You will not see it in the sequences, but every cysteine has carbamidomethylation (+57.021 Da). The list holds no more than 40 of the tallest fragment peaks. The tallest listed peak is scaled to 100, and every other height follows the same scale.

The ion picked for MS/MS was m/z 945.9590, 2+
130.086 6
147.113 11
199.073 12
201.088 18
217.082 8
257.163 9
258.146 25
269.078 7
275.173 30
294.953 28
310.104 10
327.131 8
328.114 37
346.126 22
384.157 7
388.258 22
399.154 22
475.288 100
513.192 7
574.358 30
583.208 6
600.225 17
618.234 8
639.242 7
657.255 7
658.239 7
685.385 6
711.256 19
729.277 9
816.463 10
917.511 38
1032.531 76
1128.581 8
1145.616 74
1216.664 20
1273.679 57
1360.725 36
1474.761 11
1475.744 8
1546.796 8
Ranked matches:
#1 ESQ[Deamidated]ANSGALDTNQVSLQK: 99%
PTMs: deamidation on Q3
Formula: C76H127N23O33
Calculated mass: 1889.8967 Da
Species: Homo sapiens
Measured neutral mass: 1889.903 Da
Order not fixed by the main ion series: E1-S2, N12-Q13
Explained peaks: y4 = 475.288, y9 = 1032.531, y10 = 1145.616, y12 = 1273.679, y8 = 917.511, b3-18 = 328.114, y13 = 1360.725, y2 = 275.173, y5 = 574.358, y2-17 = 258.146, b4-18 = 399.154, y3 = 388.258, b3 = 346.126, y11 = 1216.664, internal-Q[Deamidated]A = 201.088, b6-18 = 600.225, b2-18 = 199.073, y1 = 147.113, y14 = 1474.761, y7 = 816.463, b8-17 = 729.277, y2-18 = 257.163, b2 = 217.082, b6 = 618.234, y10-17 = 1128.581, b5-18 = 513.192, b7-17 = 658.239, b7-18 = 657.255, y6-17 = 685.385, y1-17 = 130.086

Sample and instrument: The analysed material came from Homo sapiens. Proteins were cut into peptides with trypsin. Precursor fragmentation: HCD.